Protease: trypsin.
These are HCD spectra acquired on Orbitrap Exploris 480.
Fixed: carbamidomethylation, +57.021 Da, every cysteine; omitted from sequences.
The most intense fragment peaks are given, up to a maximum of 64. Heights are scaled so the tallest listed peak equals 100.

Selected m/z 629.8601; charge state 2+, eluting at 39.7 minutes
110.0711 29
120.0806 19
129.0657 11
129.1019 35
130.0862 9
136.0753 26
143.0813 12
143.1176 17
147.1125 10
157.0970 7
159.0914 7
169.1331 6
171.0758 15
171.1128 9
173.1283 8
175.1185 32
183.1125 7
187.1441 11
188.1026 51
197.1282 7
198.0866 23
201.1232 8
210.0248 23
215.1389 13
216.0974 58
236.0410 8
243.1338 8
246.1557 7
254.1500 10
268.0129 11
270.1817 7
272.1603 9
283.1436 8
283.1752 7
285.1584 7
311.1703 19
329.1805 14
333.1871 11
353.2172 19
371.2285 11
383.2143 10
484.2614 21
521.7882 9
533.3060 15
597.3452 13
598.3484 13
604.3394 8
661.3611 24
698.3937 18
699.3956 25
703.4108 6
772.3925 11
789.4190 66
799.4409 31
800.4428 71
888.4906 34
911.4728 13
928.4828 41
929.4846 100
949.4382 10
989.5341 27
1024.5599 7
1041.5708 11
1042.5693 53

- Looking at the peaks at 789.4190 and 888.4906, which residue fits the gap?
  Subtraction gives 99.0716, which matches the residue mass of valine (V) (99.0684).

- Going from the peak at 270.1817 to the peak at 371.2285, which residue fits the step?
  With a residue mass of 101.0477, threonine (T) matches the gap of 101.0468.

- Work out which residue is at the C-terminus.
  Arginine (R)

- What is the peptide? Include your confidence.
  #1 VGLTVQQTVSAR (firm, 99%)

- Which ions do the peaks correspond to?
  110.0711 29 n/a
120.0806 19 n/a
129.0657 11 n/a
129.1019 35 a2
130.0862 9 n/a
136.0753 26 n/a
143.0813 12 n/a
143.1176 17 n/a
147.1125 10 n/a
157.0970 7 b2
159.0914 7 n/a
169.1331 6 n/a
171.0758 15 n/a
171.1128 9 n/a
173.1283 8 n/a
175.1185 32 y1
183.1125 7 n/a
187.1441 11 n/a
188.1026 51 n/a
197.1282 7 n/a
198.0866 23 n/a
201.1232 8 n/a
210.0248 23 n/a
215.1389 13 n/a
216.0974 58 n/a
236.0410 8 n/a
243.1338 8 n/a
246.1557 7 y2
254.1500 10 internal GLT-H2O
268.0129 11 n/a
270.1817 7 b3
272.1603 9 internal GLT
283.1436 8 n/a
283.1752 7 n/a
285.1584 7 n/a
311.1703 19 internal TVQ-H2O
329.1805 14 internal TVQ
333.1871 11 y3
353.2172 19 b4-H2O
371.2285 11 b4
383.2143 10 n/a
484.2614 21 n/a
521.7882 9 n/a
533.3060 15 y5
597.3452 13 n/a
598.3484 13 n/a
604.3394 8 n/a
661.3611 24 y6
698.3937 18 n/a
699.3956 25 n/a
703.4108 6 n/a
772.3925 11 y7-NH3
789.4190 66 y7
799.4409 31 n/a
800.4428 71 n/a
888.4906 34 y8
911.4728 13 n/a
928.4828 41 n/a
929.4846 100 n/a
949.4382 10 n/a
989.5341 27 y9
1024.5599 7 n/a
1041.5708 11 n/a
1042.5693 53 n/a